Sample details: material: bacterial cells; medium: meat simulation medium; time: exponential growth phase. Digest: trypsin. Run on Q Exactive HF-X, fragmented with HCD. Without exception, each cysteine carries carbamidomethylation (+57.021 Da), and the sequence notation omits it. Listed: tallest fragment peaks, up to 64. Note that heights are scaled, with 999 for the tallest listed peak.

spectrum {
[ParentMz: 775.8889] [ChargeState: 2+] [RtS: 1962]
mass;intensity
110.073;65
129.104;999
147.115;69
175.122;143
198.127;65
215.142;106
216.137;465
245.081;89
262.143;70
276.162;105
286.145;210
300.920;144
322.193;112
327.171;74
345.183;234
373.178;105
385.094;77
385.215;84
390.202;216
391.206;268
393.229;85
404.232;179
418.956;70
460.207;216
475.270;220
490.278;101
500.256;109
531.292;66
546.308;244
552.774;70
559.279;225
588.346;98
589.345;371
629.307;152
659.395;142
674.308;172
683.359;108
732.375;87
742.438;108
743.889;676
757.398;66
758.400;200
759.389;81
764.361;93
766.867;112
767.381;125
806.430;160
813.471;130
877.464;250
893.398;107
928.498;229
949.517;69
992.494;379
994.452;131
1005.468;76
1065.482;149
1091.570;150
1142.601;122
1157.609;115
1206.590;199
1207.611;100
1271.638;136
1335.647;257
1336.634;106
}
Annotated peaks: y1 = 175.12; b2-H2O = 198.13; b2 = 216.14; int. VDA = 286.15; b3-H2O = 327.17; b3 = 345.18; b7²⁺ = 373.18; y4 = 404.23; b4 = 460.21; y5 = 475.27; y6 = 546.31; b5 = 559.28; b13-H2O²⁺ = 629.31; y7 = 659.40; b6 = 674.31; y14²⁺ = 732.38; prec-CH4SO²⁺ = 743.89; prec-NH3²⁺ = 767.38; y8 = 806.43; y9-CH4SO = 813.47; y9 = 877.46; y10-CH4SO = 928.50; y10 = 992.49; b9 = 1005.47; y11 = 1091.57; y12-CH4SO = 1142.60; y12 = 1206.59; y13-CH4SO = 1271.64; y13 = 1335.65
ID: SKEDVDAM[+15.9949]IAAGATR
Match confidence: very strong
Chemical formula: C62H107N19O25S
Calculated monoisotopic mass: 1549.7406 Da
Mass error: +14.6 ppm
Backbone bonds with an ion: 12 of 14
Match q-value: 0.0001
Species: Brochothrix thermosphacta
Order taken from the database: G12-T14